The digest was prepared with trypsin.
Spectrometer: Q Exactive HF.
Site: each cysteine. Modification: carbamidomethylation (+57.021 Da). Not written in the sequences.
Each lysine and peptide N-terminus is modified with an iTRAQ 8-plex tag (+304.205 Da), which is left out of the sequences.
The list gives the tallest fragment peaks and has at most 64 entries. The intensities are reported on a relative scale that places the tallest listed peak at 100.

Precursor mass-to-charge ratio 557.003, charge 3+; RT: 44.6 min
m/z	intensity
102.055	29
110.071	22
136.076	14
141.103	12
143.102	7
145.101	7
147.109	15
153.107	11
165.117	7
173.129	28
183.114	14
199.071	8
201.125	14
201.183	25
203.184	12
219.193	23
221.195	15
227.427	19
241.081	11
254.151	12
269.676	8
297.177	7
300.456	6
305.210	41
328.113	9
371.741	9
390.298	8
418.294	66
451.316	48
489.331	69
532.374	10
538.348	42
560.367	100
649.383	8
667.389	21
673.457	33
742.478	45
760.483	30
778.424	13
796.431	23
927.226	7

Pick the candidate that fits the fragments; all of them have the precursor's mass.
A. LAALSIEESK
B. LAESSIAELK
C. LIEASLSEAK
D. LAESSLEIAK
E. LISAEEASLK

A

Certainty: 99%
Fragment ions:
102.055 → E immonium
269.676 → y2++
305.210 → cleaved tag
390.298 → a1
418.294 → b1
451.316 → y1
489.331 → b2
532.374 → a3
538.348 → y2
560.367 → b3
649.383 → y3-H2O
667.389 → y3
673.457 → b4
742.478 → b5-H2O
760.483 → b5
778.424 → y4-H2O
796.431 → y4